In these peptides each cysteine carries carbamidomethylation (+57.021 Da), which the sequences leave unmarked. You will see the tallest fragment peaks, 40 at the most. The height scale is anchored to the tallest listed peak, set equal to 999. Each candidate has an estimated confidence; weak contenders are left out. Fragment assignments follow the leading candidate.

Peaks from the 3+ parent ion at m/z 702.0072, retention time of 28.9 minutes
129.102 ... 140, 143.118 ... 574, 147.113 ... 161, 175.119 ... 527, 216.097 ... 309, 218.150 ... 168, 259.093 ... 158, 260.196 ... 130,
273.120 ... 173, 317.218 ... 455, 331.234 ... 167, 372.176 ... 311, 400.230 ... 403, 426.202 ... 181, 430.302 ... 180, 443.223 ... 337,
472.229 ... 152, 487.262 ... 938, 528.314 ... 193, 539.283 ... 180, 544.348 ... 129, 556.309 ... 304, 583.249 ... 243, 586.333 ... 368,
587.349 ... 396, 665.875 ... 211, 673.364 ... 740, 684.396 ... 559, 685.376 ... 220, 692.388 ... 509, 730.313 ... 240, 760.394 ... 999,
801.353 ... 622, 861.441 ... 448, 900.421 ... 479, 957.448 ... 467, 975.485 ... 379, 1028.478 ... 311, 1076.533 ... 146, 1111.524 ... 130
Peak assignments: 175.12 y1 +R, 487.26 y5, 586.33 y6 +V, 673.36 y7 +S, 760.39 y8 +S, 861.44 y9 +T, 975.49 y10 +N, 1076.53 y11 +T, 216.10 b2 +TN, 583.25 b5 +THE, 730.31 b6 +F, 801.35 b7 +A, 900.42 b8 +V, 957.45 b9 +G, 1028.48 b10 +A, 1111.52 b11-H2O
Top candidate: TNTHEFAVGATNTSSVAGP[Oxidation]AR
Confidence: 0.40
Measured neutral mass: 2103.000 Da

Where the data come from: The sample: organism: Metallosphaera javensis and Candidatus Micrarchaeota ARM-1; material: whole cells; treatment: co-culture with symbiont ARM-1. The peptides come from proteins digested with trypsin. Peptides were fragmented with HCD and the spectra were recorded on Orbitrap Exploris 480.